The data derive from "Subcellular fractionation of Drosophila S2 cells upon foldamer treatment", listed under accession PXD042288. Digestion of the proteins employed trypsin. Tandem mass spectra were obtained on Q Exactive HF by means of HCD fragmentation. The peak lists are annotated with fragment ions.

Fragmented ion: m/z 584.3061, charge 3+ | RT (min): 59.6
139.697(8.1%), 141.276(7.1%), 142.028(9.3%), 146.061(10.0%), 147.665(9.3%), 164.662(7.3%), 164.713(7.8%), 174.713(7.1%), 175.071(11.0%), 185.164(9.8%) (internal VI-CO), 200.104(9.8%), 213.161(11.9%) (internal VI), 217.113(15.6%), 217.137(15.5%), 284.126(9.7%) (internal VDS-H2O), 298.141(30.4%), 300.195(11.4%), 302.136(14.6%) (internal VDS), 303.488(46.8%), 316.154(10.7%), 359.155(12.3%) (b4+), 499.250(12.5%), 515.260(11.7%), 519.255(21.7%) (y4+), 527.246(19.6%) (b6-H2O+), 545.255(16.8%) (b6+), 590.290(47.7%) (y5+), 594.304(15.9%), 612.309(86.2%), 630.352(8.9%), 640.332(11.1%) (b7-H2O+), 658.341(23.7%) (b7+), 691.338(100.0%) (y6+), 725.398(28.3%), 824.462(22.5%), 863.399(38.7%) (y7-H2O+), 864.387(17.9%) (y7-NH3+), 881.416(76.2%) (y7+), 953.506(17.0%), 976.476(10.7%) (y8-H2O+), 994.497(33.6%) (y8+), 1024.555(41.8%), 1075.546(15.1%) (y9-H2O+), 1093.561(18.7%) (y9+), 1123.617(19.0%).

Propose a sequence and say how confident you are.
SGVDSVIVLW(kyn)TANTER, fairly high, 90%